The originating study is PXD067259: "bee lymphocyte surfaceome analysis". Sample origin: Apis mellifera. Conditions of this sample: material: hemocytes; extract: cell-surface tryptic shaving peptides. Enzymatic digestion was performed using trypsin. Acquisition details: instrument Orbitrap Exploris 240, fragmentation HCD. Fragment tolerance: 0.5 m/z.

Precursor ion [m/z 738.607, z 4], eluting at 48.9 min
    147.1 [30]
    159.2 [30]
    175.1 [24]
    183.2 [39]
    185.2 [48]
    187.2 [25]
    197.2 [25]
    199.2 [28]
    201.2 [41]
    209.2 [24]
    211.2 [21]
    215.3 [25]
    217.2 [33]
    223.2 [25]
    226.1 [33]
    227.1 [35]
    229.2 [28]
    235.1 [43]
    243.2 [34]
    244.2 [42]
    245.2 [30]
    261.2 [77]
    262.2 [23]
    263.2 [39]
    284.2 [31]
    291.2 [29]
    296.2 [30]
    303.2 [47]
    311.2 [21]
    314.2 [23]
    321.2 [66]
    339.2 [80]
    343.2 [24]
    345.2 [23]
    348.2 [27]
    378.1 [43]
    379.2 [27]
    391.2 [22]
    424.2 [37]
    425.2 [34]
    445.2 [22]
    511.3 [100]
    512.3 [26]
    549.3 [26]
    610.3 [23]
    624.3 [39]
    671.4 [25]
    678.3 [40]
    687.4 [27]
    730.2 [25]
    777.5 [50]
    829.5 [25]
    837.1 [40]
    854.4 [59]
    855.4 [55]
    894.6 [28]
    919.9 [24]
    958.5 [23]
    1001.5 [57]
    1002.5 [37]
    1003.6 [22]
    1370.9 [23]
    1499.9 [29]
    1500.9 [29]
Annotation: {"147.1": "y1", "261.2": "y2", "424.2": "y3", "511.3": "y4", "624.3": "y5", "854.4": "y7", "1001.5": "y8", "339.2": "b3", "549.3": "b5", "678.3": "b6", "777.5": "b7", "243.2": "y2-H2O", "244.2": "y2-NH3", "321.2": "b3-H2O", "311.2": "a3", "512.3": "y4 M+1", "1002.5": "y8 M+1"}
Best candidate: NSHPIEVPVGHPSEIDEIFDDISYNK (confidence 90%)
Elemental formula: C131H195N33O45
Matched intensity: 37%
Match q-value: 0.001
Protein: Aminopeptidase (410769, A0A7M7R8B2)
Location: 371-396
Protein's organism: Apis mellifera
Precursor neutral mass: 2950.399 Da